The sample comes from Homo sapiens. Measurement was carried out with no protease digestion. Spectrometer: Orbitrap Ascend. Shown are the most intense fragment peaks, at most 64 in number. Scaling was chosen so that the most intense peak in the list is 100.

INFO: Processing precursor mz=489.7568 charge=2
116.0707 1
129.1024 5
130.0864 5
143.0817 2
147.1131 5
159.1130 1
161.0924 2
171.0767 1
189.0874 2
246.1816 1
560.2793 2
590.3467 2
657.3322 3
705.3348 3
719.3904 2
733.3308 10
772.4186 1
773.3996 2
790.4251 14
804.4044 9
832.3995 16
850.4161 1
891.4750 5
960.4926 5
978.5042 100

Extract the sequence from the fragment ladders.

For precursor m/z 489.7568 and charge 2+: neutral mass 977.499 Da.

y ions in order from the C-terminus, measured from water plus a proton (19.018):
y1 147.1131: +128.0953 = K
y2 246.1816: +99.0685 = V
y(n) 590.3467: +344.1651 = unidentified residues
y(n) 719.3904: +129.0437 = E
y(n) 790.4251: +71.0347 = A
y(n) 891.4750: +101.0499 = T
From the last y ion to the intact peptide (MH+): 87.03 = S

Here is the b series, read from the N-terminus and starting from a proton (1.007):
b2 189.0874: +188.0801 = a mass that would fit G + M, or S + T
b(n) 733.3308: +544.2434 = unidentified residues
b(n) 832.3995: +99.0687 = V
MH+ minus water minus the last b ion: 128.10 = K

Putting the steps together: STAE{344.1651}VK. This is not a full sequence.

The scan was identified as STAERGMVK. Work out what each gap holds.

- RGM: calculated 344.163, observed 344.1651
The peptide's calculated mass is 977.496 Da.

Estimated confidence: 99%
Fragment assignments:
y1 147.1131
y2 246.1816
y5 590.3467
y6 719.3904
y7 790.4251
y8 891.4750
b2 189.0874
b7 733.3308
b8 832.3995
y1-H2O 129.1024
y1-NH3 130.0864
y7-H2O 772.4186
y7-NH3 773.3996
b2-H2O 171.0767
a2 161.0924
a7 705.3348
a8 804.4044
parent 978.5042